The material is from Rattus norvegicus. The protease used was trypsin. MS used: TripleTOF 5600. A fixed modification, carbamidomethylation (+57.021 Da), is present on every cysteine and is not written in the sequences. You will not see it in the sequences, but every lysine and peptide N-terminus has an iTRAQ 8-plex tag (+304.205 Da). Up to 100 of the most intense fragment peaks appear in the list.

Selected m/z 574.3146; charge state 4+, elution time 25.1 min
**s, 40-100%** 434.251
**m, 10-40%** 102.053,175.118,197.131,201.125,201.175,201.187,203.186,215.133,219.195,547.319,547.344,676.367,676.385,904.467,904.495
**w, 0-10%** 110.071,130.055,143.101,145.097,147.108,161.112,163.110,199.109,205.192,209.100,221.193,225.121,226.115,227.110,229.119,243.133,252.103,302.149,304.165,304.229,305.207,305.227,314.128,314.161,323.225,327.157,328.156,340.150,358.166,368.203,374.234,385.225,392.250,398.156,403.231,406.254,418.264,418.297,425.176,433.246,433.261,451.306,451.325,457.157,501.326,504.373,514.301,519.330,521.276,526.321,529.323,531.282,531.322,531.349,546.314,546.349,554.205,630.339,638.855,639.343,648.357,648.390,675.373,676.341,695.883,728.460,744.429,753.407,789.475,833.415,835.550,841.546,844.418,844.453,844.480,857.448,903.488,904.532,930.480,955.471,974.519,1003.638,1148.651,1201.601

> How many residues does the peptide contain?
14 amino acid residues.

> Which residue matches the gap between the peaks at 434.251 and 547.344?
It works out to 113.093, which fits leucine or isoleucine (L/I) (residue mass 113.084).

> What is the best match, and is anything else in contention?
1. EIEIDIEPTDKVER | 0.99

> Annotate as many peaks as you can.
y1 at 175.12 | y2 at 304.17 | y3 at 403.23 | y4^2 at 418.26 | y7 at 1148.65 | y8^2 at 639.34 | y9^2 at 695.88 | y10^2 at 753.41 | b1 at 434.25 | b2 at 547.34 | b3 at 676.39 | b4 at 789.48 | b5 at 904.50 | y3-H2O at 385.23 | y8-H2O^2 at 630.34 | b2-H2O at 529.32 | a1 at 406.25 | a3 at 648.39 | Imm-E at 102.05

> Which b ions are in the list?
b1, b2, b3, b4 and b5.

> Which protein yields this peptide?
Ubiquitin-like protein NEDD8 (Nedd8, Q71UE8), residues 12 to 25.

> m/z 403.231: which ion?
m/z 403.231 is due to y3, that is, the last 3 residues (VER), charge 1+.

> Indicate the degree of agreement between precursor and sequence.
Since the calculated m/z is 574.3229, the error works out to -14.5 ppm.